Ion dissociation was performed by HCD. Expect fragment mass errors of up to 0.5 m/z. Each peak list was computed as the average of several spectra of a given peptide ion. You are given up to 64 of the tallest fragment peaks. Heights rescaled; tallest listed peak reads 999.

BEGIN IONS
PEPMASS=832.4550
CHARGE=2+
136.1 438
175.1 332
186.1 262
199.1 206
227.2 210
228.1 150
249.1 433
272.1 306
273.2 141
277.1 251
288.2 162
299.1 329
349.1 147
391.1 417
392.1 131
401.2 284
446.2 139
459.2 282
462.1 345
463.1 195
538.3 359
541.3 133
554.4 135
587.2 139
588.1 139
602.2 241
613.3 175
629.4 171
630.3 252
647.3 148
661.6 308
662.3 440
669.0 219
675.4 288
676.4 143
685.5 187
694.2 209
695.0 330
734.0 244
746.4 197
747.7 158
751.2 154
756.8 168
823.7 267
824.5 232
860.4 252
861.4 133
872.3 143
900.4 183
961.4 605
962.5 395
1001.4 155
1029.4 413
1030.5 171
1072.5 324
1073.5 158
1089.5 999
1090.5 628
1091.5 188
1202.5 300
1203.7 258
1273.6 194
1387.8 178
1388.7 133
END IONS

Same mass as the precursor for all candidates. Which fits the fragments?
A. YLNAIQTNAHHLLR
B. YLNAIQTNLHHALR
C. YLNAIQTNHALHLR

Best fit: A
Ion matches (b and y): 18 for A, 15 for B and 16 for C.

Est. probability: 99%
Ion assignments:
  175.1 y1
  249.1 a2
  277.1 b2
  288.2 y2
  391.1 b3
  392.1 b3 isotope
  401.2 y3
  462.1 b4
  538.3 y4
  602.2 y10++
  675.4 y5
  676.4 y5 isotope
  746.4 y6
  823.7 p-H2O++
  860.4 y7
  861.4 y7 isotope
  900.4 b8-H2O
  961.4 y8
  962.5 y8 isotope
  1072.5 y9-NH3
  1073.5 y9-NH3 isotope
  1089.5 y9
  1090.5 y9 isotope
  1202.5 y10
  1203.7 y10 isotope
  1273.6 y11
  1387.8 y12
  1388.7 y12 isotope